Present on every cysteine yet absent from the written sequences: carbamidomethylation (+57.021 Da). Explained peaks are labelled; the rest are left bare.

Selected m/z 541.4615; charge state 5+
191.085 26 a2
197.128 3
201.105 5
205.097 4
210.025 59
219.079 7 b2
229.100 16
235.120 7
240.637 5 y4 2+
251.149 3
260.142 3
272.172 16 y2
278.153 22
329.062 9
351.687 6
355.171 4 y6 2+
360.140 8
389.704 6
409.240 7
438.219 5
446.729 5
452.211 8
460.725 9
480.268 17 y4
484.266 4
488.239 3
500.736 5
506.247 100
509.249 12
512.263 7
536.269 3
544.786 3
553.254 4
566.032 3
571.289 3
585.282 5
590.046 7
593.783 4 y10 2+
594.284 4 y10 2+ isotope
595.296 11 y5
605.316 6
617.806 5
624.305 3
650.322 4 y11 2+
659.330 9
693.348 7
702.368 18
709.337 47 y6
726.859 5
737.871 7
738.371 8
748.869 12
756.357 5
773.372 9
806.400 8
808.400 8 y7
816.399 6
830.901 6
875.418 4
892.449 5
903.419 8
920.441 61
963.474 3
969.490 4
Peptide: SMEPHIEQIMAHITNYVNDAHPR
Estimated confidence: 90%
Modified residues: none
Theoretical neutral mass: 2702.2693 Da
Error: +0.7 ppm
Backbone bonds with an ion: 8 of 22
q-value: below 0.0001
From protein: Importin N-terminal domain-containing protein (imb-3, Q9N5V3)
Residues: 389-411
Precursor neutral mass: 2702.271 Da
Apparently also in the isolation window: FGGLHFFNPVPMMK/3 at m/z 541.27, with b2 205.10, y2 278.15, y4 506.25, b5 512.26, y5 605.32, b6 659.33, y6 702.37, b7 806.40, b8 920.44, y8 963.47

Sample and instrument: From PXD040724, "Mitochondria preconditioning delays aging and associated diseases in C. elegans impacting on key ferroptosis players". The sample was taken from Caenorhabditis elegans. Recorded for this sample: material: whole worms; extract: tryptic digest of worm lysate. The peptides come from proteins digested with trypsin. The spectra were recorded on Q Exactive.